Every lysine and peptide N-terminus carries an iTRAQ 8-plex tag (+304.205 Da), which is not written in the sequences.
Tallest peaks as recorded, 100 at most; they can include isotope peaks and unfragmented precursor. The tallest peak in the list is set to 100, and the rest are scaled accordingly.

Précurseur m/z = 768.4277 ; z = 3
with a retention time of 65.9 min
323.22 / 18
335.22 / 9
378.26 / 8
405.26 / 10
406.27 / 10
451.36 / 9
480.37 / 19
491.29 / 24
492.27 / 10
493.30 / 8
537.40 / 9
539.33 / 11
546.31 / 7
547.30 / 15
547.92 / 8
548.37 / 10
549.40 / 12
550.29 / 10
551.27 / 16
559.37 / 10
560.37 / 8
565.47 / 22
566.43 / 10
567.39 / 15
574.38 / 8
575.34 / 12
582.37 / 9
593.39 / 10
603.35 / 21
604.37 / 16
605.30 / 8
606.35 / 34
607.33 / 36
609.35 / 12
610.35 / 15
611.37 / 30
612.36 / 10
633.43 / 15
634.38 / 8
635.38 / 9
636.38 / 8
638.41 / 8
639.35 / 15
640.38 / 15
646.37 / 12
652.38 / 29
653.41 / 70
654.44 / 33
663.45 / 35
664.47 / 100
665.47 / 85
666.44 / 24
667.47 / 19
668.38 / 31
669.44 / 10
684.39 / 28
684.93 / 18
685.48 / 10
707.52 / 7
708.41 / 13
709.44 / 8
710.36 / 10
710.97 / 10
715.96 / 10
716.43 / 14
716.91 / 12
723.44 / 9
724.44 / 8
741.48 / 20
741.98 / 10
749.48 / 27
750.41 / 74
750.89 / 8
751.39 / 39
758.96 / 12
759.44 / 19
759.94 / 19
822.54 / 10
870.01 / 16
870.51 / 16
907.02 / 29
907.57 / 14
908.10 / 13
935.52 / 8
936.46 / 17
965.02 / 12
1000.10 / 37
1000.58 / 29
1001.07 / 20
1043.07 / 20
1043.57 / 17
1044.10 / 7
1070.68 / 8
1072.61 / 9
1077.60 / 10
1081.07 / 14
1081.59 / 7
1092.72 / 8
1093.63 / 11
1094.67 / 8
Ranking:
1. AN[+0.9840]GTTADKIAADNK, probability 0.95
Molecular formula: C77[13C]21H167N26[15N]3O33; Share of listed intensity explained: 15%; Bond coverage: 7 of 13; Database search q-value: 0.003; Protein: Immunoglobulin G-binding protein A (spa, P38507); Taxon: Staphylococcus aureus; Residues whose order the peaks leave open: A1-N2, G3-T5, A6-D7, A10-D12
Marked peaks:
451.36  y1
565.47  y2
822.54  y5
935.52  y6
684.39  y7++
907.02  y12++
491.29  b2
750.41  b5
936.46  b7
741.48  b9++
492.27  b2 M+1
566.43  y2 M+1

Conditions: The sample under study is from Mus musculus. Recorded for this sample: strain: Ht22; material: cells; extract: PI3K p85 immunoprecipitate; mixed channels: astrocyte conditioned media x3, cell-free media x3, blocking-peptide negative control. Digestion protease: trypsin. Recorded with CID fragmentation (instrument: Orbitrap Fusion). Fragment tolerance: 0.5 m/z.